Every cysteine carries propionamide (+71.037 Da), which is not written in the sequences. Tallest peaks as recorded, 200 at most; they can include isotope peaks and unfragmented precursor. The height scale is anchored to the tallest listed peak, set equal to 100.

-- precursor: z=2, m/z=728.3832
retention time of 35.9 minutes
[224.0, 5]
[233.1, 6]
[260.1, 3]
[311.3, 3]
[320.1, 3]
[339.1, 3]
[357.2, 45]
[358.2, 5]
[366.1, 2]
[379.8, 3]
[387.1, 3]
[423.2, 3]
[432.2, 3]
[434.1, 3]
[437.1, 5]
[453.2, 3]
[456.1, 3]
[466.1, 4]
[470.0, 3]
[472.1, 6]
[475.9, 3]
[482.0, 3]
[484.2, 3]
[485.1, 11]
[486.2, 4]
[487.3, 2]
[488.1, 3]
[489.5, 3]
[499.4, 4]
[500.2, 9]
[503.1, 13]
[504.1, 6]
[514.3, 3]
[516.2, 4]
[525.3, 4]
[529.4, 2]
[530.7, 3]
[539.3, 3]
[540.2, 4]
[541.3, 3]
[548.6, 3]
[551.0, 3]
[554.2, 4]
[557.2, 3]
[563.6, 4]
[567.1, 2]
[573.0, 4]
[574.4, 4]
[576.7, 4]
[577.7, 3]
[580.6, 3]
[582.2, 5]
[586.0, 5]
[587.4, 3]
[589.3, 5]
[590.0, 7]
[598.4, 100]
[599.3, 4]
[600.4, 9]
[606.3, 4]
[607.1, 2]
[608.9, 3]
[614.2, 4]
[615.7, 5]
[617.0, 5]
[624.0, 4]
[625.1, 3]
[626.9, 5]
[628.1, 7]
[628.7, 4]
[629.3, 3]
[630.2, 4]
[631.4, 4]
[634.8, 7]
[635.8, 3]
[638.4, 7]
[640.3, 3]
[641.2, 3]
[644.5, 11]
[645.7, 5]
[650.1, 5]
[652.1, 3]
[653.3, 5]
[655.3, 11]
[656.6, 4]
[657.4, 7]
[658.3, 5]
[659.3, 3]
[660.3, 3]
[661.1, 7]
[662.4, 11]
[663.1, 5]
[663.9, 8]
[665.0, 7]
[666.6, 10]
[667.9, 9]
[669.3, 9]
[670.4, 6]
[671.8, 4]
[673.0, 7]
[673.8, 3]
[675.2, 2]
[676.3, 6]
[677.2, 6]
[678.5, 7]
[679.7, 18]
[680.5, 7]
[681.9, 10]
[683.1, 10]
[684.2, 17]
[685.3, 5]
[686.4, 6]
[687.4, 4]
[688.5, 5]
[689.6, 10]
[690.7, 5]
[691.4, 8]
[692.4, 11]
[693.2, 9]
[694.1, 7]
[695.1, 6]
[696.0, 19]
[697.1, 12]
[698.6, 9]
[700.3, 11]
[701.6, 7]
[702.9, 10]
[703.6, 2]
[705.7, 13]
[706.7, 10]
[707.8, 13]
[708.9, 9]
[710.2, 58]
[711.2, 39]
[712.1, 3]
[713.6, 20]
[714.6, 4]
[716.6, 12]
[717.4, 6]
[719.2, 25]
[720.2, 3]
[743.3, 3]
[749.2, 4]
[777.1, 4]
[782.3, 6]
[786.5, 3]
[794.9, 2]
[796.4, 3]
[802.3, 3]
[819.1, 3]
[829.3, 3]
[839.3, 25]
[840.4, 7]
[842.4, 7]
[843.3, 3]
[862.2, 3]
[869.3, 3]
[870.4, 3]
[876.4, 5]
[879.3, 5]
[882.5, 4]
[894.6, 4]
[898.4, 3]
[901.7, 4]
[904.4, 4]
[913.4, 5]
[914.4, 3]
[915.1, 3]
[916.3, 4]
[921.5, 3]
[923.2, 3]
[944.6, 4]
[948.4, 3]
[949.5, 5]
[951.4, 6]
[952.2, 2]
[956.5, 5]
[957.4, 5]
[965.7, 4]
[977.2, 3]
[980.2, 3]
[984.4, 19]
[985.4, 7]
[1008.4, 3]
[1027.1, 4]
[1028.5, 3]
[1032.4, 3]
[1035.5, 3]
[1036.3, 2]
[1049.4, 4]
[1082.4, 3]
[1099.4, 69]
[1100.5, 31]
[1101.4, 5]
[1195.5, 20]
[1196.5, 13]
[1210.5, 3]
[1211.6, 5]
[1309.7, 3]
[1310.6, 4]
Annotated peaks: 233.1 (a2), 260.1 (y2), 357.2 (y3), 598.4 (y11++), 614.2 (b6), 655.3 (b12++), 719.2 (p-H2O++), 743.3 (y6), 842.4 (y7), 843.3 (y7 isotope), 913.4 (y8), 914.4 (y8 isotope), 984.4 (b9 or y9), 1082.4 (b10-NH3), 1099.4 (b10), 1100.5 (b10 isotope), 1195.5 (y11), 1196.5 (b11)
Assignment: PYPNAAVRDDPLK (99%)
Elemental formula: C65H102N18O20; Theoretical neutral mass: 1454.7518 Da; Precursor error: +0.0 ppm; Intensity explained: 26%; Bond coverage: 7 of 12; From protein: Msx2-interacting protein (Spen, Q62504); Protein positions: 1311-1323; Protein's organism: Mus musculus; Residues the ladder does not order: P1-Y2, P3-A5, R8-D10

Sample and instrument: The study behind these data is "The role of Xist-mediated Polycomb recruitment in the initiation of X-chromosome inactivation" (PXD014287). The sample was obtained from Mus musculus. Experimental condition: strain: male embryonic stem cells, Xist-TetOP; material: differentiating embryonic stem cells; treatment: doxycycline (Xist induction); dose: 1.5 µg/ml; time: day 3 of differentiation; medium: LIF withdrawal differentiation medium (DMEM, 10% FBS); extract: Xist ChIRP pull-down, SDS-PAGE separated. The enzyme used for digestion was trypsin. MS used: LTQ Orbitrap Velos. Expect fragment mass errors of up to 0.5 m/z.